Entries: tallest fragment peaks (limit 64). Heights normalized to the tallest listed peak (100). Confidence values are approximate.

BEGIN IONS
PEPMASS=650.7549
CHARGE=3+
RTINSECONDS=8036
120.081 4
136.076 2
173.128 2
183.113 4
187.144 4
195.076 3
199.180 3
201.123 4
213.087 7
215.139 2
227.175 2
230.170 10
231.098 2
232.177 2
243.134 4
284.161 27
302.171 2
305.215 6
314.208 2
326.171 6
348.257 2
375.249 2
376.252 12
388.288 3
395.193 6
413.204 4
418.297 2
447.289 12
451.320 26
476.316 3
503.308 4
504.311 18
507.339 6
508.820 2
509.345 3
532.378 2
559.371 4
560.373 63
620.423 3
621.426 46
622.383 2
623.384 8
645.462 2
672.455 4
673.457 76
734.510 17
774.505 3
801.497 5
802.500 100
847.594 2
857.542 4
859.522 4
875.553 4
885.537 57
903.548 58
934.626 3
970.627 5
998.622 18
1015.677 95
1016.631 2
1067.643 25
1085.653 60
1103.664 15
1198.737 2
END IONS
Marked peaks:
451.32 y1
621.43 y3
734.51 y4
847.59 y5
934.63 y6
376.25 b1
447.29 b2
560.37 b3
673.46 b4
802.50 b5
903.55 b6
1016.63 b7
1103.66 b8
885.54 b6-H2O
998.62 b7-H2O
1085.65 b8-H2O
1198.74 b9-H2O
348.26 a1
532.38 a3
645.46 a4
774.51 a5
875.55 a6
173.13 int LS-CO
183.11 int LS-H2O
187.14 int TL-CO
199.18 int LL-CO
201.12 int LS
213.09 int ET-H2O
215.14 int TL
227.18 int LL
231.10 int ET
243.13 int LE
284.16 int TLS-H2O
302.17 int TLS
314.21 int LSL
305.22 intact tag
Sequence: [+304.2071]-AALLETLSLLLGK[+304.2071]
How sure: 99%
Modified residues: a TMTpro tag on the N-terminus and a TMTpro tag on K13; Formula: C78[13C]14H162N16[15N]4O24; Explained intensity: 73%; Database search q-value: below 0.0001; Neutral mass: 1949.243 Da; Residues the ladder does not order: L11-G12

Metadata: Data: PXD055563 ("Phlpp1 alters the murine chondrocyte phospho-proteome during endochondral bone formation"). The sample was taken from Mus musculus. Conditions of this sample: material: chondrocytes; extract: total protein (unenriched); fraction: 06. The sample was digested using trypsin. The mass spectrometer was Orbitrap Fusion Lumos.